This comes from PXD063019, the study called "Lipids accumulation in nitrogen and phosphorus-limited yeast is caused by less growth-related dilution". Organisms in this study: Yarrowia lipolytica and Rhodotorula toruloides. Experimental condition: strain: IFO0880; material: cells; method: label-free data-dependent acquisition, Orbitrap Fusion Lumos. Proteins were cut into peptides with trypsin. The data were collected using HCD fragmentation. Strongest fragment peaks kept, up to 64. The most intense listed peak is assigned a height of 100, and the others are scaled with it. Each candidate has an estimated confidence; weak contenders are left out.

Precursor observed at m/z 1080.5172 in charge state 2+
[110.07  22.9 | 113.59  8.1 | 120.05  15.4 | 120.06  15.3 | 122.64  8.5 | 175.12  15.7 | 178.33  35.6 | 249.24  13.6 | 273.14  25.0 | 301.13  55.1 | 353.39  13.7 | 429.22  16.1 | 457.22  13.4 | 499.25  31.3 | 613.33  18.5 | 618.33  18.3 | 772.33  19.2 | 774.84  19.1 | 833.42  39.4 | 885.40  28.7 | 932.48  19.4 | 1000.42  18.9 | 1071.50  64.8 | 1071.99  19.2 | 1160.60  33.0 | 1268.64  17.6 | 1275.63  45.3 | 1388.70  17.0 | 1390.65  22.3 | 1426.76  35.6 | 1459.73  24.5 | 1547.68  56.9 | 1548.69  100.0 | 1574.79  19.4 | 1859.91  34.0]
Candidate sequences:
1) HYGVEN[+0.9840]AIDEVVTNPAQFR, 0.95
Precursor mass error: -3.9 ppm | Explained intensity: 57% | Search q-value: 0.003 | Order taken from the database: H1-Y2, G3-V4, E10-V11, T13-N14, P15-F18
Annotated peaks: immonium H (110.07), y(1) (175.12), a(2) (273.14), b(2) (301.13), a(4) (429.22), b(4) (457.22), y(5) (618.33), b(7) (772.33), y(7) (833.42), b(8) (885.40), y(8) (932.48), b(9) (1000.42), p-H2O 2+ (1071.50), p-NH3 2+ (1071.99), y(10) (1160.60), y(11) (1275.63), y(12) (1388.70), y(13) (1459.73), y(14) (1574.79), y(17) (1859.91)